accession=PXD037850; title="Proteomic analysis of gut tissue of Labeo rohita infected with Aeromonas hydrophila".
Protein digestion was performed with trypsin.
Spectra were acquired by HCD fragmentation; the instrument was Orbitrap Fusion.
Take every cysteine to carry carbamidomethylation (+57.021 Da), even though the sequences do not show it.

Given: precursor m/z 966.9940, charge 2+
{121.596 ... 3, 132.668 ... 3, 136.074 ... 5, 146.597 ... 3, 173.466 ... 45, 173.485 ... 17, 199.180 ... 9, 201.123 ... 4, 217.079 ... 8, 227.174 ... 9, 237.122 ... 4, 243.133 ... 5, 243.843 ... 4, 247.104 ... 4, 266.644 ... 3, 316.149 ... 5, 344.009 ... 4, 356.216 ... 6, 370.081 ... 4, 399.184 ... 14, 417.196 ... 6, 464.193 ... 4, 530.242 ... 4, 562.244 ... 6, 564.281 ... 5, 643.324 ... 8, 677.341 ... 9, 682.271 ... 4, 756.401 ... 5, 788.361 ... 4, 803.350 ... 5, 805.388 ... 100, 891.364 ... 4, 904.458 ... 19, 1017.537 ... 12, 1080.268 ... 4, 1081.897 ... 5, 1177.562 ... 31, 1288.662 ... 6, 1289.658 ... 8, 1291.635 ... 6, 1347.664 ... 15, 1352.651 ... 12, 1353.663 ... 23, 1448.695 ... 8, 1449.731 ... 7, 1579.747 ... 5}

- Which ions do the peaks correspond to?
  564.281 y5 | 805.388 y8 | 904.458 y9 | 1017.537 y10 | 1177.562 y11 | 1347.664 y13 | 1448.695 y14 | 227.174 b2 | 356.216 b3 | 643.324 b6 | 756.401 b7 | 788.361 y8-NH3 | 199.180 a2 | 243.133 int(LE)

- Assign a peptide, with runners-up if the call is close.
  LLEETGICLVPGSGFGQR (99%)

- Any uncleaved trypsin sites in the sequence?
  Zero.